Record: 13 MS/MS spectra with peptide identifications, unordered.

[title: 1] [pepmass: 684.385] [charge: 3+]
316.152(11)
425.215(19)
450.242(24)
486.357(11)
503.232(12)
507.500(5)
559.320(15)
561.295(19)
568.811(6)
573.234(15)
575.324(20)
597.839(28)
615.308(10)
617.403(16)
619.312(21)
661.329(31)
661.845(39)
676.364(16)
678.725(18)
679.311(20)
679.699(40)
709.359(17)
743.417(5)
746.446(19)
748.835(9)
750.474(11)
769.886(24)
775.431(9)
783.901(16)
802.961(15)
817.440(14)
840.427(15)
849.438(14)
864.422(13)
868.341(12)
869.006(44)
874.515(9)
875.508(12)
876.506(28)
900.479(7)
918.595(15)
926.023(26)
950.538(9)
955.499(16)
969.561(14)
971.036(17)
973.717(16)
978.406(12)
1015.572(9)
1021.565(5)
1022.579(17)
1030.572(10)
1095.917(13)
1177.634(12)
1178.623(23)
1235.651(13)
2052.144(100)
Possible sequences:
1. LSDLHHLTLFQEMLLLK (confident)
Fragment matches:
- 316.152: b3
- 450.242: b8-H2O++
- 486.357: y4
- 559.320: y9-NH3++
- 617.403: y5
- 709.359: b12-NH3++
- 743.417: y12++
- 746.446: y6
- 802.961: y13-H2O++
- 874.515: y7
- 926.023: y15++
- 1021.565: y8
- 1030.572: b9
- 1177.634: b10

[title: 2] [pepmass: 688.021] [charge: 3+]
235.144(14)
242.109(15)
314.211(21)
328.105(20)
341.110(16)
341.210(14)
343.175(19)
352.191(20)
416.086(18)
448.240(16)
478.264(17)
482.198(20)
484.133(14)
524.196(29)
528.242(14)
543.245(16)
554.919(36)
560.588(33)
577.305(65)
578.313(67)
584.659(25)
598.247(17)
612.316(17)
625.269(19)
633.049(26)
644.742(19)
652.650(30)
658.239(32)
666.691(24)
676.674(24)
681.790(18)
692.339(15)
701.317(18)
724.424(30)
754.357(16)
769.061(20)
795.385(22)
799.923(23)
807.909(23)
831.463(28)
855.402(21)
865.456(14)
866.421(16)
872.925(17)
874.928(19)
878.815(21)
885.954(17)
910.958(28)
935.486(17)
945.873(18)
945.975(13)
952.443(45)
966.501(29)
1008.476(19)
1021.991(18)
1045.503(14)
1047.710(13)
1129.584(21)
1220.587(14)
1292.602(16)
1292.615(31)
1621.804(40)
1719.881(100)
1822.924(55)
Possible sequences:
1. LQTVLQSPDKPYDPTGFR (fairly confident)
Fragment matches:
- 577.305: y5
- 692.339: y6
- 754.357: y13++
- 855.402: y7
- 910.958: y16++
- 935.486: b17-H2O++
- 952.443: y8
- 1292.615: y11
- 1719.881: y15

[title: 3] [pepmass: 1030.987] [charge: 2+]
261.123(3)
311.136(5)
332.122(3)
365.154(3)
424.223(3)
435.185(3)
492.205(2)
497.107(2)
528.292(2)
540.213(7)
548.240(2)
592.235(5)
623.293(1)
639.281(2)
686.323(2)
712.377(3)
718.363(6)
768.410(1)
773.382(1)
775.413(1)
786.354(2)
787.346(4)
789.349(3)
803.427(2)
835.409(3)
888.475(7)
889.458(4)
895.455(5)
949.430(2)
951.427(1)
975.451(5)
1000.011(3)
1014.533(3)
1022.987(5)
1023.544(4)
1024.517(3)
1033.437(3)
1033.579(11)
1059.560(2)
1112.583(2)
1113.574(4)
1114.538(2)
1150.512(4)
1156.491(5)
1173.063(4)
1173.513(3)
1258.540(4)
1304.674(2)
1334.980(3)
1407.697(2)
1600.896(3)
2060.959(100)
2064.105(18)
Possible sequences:
1. GGDYFVFYSHGLQASAWR (fairly confident)
Fragment matches:
- 540.213: b5
- 639.281: b6
- 718.363: y6
- 786.354: b7
- 888.475: y8
- 949.430: b8
- 1112.583: y10
- 1173.513: b10

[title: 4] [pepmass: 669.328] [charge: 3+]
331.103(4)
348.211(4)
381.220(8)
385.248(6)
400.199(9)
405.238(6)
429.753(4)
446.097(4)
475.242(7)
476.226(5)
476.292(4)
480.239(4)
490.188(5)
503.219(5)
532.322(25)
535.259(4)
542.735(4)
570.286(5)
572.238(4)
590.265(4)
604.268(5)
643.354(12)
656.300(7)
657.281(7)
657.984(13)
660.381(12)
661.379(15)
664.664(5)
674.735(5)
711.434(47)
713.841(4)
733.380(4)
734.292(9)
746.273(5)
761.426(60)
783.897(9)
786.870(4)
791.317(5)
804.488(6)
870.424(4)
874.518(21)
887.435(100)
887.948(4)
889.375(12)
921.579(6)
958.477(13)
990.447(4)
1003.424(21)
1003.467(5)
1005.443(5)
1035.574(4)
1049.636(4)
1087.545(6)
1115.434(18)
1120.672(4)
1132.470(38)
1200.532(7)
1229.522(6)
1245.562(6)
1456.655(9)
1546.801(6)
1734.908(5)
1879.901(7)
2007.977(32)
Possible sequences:
1. VYHPDYNNELTQFLPR (fairly confident)
Fragment matches:
- 381.220: y6++
- 400.199: b3
- 532.322: y4
- 643.354: y5-NH3
- 660.381: y5
- 761.426: y6
- 874.518: y7
- 889.375: b7
- 1003.424: b8
- 1115.434: b9-NH3
- 1132.470: b9
- 1245.562: b10
- 1456.655: b12-H2O

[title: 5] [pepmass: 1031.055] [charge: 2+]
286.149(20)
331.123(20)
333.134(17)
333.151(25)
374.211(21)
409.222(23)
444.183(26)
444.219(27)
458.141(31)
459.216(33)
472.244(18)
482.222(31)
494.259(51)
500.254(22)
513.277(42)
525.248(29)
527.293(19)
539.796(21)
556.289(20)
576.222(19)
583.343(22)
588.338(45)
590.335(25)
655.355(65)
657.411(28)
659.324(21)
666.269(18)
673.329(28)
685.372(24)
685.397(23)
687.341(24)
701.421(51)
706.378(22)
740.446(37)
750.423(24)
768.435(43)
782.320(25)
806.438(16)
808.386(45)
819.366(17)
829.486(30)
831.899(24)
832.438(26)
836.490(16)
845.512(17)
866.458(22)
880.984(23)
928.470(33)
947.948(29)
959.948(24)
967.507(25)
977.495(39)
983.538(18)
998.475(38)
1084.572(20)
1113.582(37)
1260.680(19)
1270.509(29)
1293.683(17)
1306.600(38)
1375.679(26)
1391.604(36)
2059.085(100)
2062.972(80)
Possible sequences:
1. WVLQQLSQETFLPSSVAK (fairly confident)
Fragment matches:
- 286.149: b2
- 527.293: b4
- 539.796: y10++
- 588.338: y6
- 655.355: b5
- 701.421: y7
- 740.446: a6
- 750.423: b6-H2O
- 768.435: b6
- 983.538: b8
- 1293.683: y12

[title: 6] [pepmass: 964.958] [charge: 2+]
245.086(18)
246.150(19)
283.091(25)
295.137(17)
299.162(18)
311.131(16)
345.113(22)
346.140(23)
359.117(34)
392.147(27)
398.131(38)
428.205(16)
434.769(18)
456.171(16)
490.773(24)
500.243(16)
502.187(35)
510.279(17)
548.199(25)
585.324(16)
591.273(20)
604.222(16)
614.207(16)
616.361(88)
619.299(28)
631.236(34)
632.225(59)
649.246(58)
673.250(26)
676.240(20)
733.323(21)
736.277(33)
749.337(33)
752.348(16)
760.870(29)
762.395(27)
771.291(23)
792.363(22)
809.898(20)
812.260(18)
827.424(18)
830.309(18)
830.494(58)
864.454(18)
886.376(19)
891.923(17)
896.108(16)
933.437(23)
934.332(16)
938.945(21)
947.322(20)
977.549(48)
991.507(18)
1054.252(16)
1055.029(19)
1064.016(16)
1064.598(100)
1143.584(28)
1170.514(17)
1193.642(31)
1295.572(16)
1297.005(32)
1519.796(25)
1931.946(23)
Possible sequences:
1. EFDQESESFTLEQIVK (fairly confident)
Fragment matches:
- 392.147: b3
- 502.187: b4-H2O
- 616.361: y5
- 631.236: b5-H2O
- 632.225: b5-NH3
- 649.246: b5
- 736.277: b6
- 760.870: y13-NH3++
- 830.494: y7
- 891.923: y15-NH3++
- 934.332: b8-H2O
- 977.549: y8
- 1064.598: y9
- 1193.642: y10

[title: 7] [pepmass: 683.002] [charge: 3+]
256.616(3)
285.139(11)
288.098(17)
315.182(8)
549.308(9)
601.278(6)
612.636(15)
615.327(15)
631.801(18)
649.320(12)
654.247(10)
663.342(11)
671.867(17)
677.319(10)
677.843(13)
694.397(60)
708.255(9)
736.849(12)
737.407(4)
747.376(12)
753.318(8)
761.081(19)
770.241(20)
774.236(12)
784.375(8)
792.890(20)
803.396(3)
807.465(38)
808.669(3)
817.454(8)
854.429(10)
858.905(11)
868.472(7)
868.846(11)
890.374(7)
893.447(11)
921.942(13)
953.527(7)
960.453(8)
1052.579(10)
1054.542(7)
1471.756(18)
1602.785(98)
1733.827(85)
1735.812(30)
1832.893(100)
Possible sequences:
1. DVVMMENFHHIFATLSR (fairly confident)
Fragment matches:
- 663.342: y11-NH3++
- 671.867: y11++
- 677.319: b11++
- 694.397: y6
- 792.890: y13-H2O++
- 807.465: y7
- 858.905: y14-NH3++
- 1471.756: y12
- 1602.785: y13
- 1733.827: y14
- 1832.893: y15

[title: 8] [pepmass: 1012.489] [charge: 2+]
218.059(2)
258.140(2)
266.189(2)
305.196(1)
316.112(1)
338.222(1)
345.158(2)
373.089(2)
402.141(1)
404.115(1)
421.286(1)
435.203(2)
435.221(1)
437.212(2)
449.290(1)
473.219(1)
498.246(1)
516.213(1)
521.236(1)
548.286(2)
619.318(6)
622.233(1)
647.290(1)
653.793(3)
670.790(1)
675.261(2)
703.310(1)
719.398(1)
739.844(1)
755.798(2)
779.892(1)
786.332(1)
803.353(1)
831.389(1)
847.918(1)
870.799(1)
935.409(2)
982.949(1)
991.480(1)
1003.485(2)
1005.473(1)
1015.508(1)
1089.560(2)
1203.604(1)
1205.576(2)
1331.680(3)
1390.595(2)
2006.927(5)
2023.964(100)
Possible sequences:
1. C[+57.0215]TASC[+57.0215]LKNEELVALC[+57.0215]QK (fairly confident)
Fragment matches:
- 402.141: b4-H2O
- 435.203: y3
- 548.286: y4
- 619.318: y5
- 653.793: b11++
- 675.261: b6-H2O
- 803.353: b7-H2O
- 935.409: b8
- 1003.485: precursor-H2O++
- 1089.560: y9
- 1203.604: y10
- 2023.964: precursor

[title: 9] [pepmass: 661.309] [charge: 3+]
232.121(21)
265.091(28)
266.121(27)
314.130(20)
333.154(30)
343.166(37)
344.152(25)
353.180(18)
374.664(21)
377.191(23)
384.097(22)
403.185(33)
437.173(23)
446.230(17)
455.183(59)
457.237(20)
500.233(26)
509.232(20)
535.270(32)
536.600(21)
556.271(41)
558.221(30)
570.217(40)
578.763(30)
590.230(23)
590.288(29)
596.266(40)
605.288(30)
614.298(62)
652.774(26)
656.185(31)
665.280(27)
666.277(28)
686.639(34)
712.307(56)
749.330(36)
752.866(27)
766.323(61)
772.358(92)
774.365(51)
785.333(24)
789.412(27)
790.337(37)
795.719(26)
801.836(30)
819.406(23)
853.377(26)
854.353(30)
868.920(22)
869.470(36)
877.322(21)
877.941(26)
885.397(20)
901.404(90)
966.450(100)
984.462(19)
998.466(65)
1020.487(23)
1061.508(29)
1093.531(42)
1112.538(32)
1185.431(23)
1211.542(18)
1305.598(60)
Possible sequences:
1. EDTHSLTSLPESAGHSASR (fairly confident)
Fragment matches:
- 266.121: int(AGH)
- 333.154: b6-H2O++
- 343.166: y7++
- 403.185: y4-NH3
- 556.271: y11++
- 570.217: b5
- 614.298: y6
- 665.280: b6-H2O
- 766.323: b7-H2O
- 772.358: y8
- 853.377: b8-H2O
- 901.404: y9
- 966.450: b9-H2O
- 984.462: b9
- 998.466: y10
- 1093.531: y11-H2O

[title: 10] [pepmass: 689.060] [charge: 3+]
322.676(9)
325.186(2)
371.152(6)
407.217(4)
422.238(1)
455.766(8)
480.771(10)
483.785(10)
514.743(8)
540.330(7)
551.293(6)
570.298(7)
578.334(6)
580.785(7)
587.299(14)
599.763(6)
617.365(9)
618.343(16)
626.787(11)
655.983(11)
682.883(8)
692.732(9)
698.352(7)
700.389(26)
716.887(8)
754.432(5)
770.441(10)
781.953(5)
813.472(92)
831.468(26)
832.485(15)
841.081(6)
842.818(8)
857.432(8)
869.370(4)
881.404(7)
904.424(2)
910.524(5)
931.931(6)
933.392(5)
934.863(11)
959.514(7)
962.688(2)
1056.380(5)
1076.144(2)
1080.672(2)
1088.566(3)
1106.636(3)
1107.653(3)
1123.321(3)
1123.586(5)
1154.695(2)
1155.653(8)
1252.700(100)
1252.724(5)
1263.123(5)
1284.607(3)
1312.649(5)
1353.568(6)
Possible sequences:
1. AIHQHLLPPVQQSLNTLR (fairly confident)
Fragment matches:
- 325.186: int(PVQ)
- 422.238: int(PPVQ)
- 455.766: b8++
- 578.334: y10++
- 587.299: b5
- 618.343: y11-NH3++
- 700.389: b6
- 716.887: b13-NH3++
- 781.953: b14++
- 813.472: b7
- 831.468: y7
- 910.524: b8
- 959.514: y8
- 1106.636: b10
- 1155.653: y10
- 1252.700: y11

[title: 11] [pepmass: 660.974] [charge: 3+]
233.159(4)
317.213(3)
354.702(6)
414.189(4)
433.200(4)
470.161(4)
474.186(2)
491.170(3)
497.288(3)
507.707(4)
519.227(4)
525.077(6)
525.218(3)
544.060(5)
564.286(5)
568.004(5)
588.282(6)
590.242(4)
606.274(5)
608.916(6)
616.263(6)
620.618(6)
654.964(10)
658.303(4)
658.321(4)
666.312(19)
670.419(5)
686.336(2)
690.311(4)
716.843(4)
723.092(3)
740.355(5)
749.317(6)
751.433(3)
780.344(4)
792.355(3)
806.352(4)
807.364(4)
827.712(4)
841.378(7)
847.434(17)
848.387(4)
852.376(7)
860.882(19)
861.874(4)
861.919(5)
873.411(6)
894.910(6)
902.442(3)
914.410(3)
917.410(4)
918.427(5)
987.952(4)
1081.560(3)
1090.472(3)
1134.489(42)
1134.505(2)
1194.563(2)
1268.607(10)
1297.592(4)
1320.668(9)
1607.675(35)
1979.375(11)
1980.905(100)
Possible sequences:
1. FLISDRDPPC[+57.0215]NPHC[+57.0215]PR (fairly confident)
Fragment matches:
- 414.189: y3-H2O
- 519.227: y8++
- 616.263: y10-H2O++
- 654.964: precursor-H2O+++
- 658.303: b11++
- 666.312: y5
- 780.344: y6
- 847.434: b7
- 852.376: y14-NH3++
- 860.882: y14++
- 894.910: b15-H2O++
- 917.410: y15++
- 1134.489: y9
- 1297.592: b11-H2O
- 1607.675: y13
- 1980.905: precursor

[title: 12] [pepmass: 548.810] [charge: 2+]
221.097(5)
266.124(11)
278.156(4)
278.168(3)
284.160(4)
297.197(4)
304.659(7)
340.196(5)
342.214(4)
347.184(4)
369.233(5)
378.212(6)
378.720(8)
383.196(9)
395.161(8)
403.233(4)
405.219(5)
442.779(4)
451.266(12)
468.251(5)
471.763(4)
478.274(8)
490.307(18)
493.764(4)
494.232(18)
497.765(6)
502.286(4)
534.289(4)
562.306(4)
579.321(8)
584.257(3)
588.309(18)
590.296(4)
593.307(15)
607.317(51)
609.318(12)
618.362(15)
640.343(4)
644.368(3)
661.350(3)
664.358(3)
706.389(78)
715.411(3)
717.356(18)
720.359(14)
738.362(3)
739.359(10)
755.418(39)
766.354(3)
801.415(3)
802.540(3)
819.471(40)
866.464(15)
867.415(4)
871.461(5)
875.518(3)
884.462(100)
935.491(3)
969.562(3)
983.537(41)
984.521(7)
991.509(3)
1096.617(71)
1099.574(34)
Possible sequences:
1. IVEHQVLMK (confident)
Fragment matches:
- 266.124: int(HQ)
- 278.156: y2
- 378.212: y6++
- 478.274: int(HQVL)
- 490.307: y4
- 494.232: int(VEHQ)
- 579.321: a5
- 590.296: b5-NH3
- 607.317: b5
- 618.362: y5
- 706.389: b6
- 755.418: y6
- 819.471: b7
- 866.464: y7-H2O
- 884.462: y7
- 983.537: y8
- 1096.617: precursor

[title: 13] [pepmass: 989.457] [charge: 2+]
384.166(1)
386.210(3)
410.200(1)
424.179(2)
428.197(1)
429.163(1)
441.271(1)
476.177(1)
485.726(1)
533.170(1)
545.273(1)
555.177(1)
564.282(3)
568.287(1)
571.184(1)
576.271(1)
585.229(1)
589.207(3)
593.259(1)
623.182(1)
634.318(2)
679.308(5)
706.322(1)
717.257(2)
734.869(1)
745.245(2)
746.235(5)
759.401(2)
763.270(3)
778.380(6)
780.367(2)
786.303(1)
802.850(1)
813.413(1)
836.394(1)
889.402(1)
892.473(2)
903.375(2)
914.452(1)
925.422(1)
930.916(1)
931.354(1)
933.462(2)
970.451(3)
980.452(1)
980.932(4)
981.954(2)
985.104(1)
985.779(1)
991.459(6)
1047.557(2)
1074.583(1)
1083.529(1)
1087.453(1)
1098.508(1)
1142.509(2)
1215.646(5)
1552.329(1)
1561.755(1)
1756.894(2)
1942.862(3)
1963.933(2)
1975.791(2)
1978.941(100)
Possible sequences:
1. EANNC[+57.0215]SSPAGVLVDAMSQK (fairly confident)
Fragment matches:
- 564.282: y5
- 589.207: b5
- 679.308: y6
- 746.235: b7-NH3
- 763.270: b7
- 778.380: y7
- 889.402: y17++
- 931.354: b9
- 980.452: precursor-H2O++
- 980.932: precursor-NH3++
- 1047.557: y10
- 1087.453: b11
- 1215.646: y12

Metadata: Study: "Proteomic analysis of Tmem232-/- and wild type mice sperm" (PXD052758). The specimen is from Mus musculus. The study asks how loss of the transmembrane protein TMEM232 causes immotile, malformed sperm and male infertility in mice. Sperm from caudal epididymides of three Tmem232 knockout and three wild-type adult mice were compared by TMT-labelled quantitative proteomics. The digesting enzyme was trypsin. Instrument = timsTOF Pro. Fragment m/z values are singly charged equivalents where a charge could be assigned, and as recorded otherwise.